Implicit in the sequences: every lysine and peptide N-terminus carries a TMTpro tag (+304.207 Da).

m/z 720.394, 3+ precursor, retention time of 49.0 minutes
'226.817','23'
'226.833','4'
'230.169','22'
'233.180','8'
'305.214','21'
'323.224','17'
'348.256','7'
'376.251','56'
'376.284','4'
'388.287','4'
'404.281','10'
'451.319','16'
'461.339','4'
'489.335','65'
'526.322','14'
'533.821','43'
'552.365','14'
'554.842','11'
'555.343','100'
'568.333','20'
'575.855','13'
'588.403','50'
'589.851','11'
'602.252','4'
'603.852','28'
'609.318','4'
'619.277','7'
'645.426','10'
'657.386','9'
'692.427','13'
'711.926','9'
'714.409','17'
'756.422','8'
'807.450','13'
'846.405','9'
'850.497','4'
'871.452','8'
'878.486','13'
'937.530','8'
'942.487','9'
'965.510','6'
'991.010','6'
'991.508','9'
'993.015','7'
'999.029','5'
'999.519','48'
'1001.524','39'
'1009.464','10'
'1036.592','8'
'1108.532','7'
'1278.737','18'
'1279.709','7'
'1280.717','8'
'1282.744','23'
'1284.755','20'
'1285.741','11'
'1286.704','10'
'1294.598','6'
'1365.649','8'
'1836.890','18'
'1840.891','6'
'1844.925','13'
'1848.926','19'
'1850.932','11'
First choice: GKAGEVYNLGGNSER
Confidence in the match: highly likely
PTMs: only the fixed ones
Chemical formula: C80[13C]14H153N23[15N]4O30
Theoretical neutral mass: 2158.1628 Da
Intensity explained: 12%
Bond coverage: 7 of 14
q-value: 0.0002
Measured neutral mass: 2158.160 Da
Order not fixed by the main ion series: G1-K2, G4-E5, G10-R15
Peak assignments: 305.214 = cleaved tag, 526.322 = b(5)^2+, 575.855 = b(6)^2+, 602.252 = y(6)-NH3, 619.277 = y(6), 657.386 = b(7)^2+, 714.409 = b(8)^2+, 846.405 = y(8), 1009.464 = y(9), 1108.532 = y(10), 1294.598 = y(12), 1365.649 = y(13)

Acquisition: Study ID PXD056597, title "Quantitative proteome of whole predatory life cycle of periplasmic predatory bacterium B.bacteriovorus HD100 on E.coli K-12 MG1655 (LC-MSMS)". The origin of the sample is Bdellovibrio bacteriovorus HD100. Experimental condition: strain: HD100 and K-12 MG1655; material: cell pellet; genotype: wild type; medium: Ca/HEPES buffer. The digesting enzyme was trypsin. Data were collected on Orbitrap Fusion Lumos.